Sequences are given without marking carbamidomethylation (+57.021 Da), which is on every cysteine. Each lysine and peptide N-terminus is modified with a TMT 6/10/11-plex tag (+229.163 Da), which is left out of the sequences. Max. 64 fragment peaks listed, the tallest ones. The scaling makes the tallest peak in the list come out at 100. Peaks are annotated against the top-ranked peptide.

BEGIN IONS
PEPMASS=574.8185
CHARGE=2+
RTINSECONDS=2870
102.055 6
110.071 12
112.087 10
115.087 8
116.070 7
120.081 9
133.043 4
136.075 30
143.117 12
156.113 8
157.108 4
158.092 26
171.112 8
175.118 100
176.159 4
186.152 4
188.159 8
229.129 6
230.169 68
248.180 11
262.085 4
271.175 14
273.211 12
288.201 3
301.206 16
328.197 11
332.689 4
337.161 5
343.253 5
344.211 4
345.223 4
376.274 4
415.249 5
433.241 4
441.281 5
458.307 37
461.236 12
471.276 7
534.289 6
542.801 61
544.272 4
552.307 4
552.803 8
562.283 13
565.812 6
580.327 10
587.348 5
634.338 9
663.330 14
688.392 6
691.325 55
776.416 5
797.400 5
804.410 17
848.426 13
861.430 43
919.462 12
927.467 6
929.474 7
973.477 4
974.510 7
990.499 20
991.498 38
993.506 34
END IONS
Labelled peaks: 175.118 is y1 +R, 288.201 is y2 +I, 345.223 is y3 +G, 458.307 is y4 +L, 587.348 is y5 +E, 688.392 is y6 +T, 848.426 is y7 +C, 301.206 is b1 +A, 461.236 is b2 +C, 562.283 is b3 +T, 691.325 is b4 +E, 804.410 is b5 +L, 861.430 is b6 +G, 974.510 is b7 +I, 157.108 is y1-H2O, 158.092 is y1-NH3, 271.175 is y2-NH3, 328.197 is y3-NH3, 441.281 is y4-NH3, 544.272 is b3-H2O, 273.211 is a1, 433.241 is a2, 534.289 is a3, 663.330 is a4, 776.416 is a5, 565.812 is p-H2O 2+, 143.117 is int LG-CO, 171.112 is int LG, 262.085 is int CT, 102.055 is immonium E, 112.087 is immonium R-NH3, 133.043 is immonium C(cam), 230.169 is whole tag
Best match: ACTELGIR (99%)
Calculated mass: 1147.6222 Da
Error: +0.2 ppm
Explained intensity: 61%
Measured neutral mass: 1147.622 Da
Residues whose order the peaks leave open: none

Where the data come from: The biological source of the sample is Mus musculus. Experimental condition: material: CD4+ T cell blasts; extract: streptavidin affinity purification; mixed: p110δ-AviTag vs control pull-down, unstimulated vs TCR-stimulated. The protease here was trypsin. The measurements used Q Exactive Plus as the mass spectrometer and HCD for fragmentation.